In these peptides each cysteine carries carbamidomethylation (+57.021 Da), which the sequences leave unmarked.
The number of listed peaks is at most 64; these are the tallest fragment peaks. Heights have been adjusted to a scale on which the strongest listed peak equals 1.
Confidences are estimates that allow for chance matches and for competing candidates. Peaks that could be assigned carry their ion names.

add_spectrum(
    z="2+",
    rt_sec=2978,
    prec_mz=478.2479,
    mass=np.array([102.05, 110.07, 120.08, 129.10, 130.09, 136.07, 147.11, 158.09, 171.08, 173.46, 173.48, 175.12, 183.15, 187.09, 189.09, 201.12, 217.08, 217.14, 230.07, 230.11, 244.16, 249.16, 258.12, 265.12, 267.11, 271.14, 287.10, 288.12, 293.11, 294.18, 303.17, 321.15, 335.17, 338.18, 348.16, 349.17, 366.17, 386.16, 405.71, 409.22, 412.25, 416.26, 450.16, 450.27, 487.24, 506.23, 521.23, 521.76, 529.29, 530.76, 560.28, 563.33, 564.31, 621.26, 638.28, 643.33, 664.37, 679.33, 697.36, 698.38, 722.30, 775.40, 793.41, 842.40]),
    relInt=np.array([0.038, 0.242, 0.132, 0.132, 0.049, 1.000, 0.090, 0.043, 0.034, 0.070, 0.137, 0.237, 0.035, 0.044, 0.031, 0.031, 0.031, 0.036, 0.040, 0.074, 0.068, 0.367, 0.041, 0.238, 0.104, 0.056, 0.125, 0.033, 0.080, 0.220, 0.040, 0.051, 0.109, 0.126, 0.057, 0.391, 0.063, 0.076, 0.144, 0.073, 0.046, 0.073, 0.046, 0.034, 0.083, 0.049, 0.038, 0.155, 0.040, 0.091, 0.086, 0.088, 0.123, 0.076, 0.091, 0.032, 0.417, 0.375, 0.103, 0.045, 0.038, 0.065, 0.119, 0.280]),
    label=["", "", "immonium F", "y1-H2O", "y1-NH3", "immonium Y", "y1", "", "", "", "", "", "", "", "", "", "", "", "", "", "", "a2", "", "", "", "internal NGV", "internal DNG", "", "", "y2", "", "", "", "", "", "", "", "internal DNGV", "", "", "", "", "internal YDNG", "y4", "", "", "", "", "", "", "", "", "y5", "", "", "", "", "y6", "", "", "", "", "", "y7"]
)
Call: LYDNGVFK
How sure: firm, 99%
Mods: none | Elemental formula: C45H66N10O13 | Intensity explained: 41% | Bonds covered: 6 of 7 | Observed mass: 954.481 Da | Residues whose order the peaks leave open: G5-V6
Another precursor seems to contribute: HEVPPHIYSITDNAYR (4+, m/z 478.74): y1 175.12, b2 267.11, y2 338.18, b3 366.17, y3 409.22, b5 560.28, y5 638.28

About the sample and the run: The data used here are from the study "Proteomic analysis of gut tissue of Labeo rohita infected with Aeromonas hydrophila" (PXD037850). Source organism: Labeo rohita. Conditions of this sample: material: intestine tissue; treatment: vehicle (PBS injection); time: 48 hours post infection. Proteolytic enzyme: trypsin. The peptide ions were fragmented by HCD; the mass spectrometer was Orbitrap Fusion.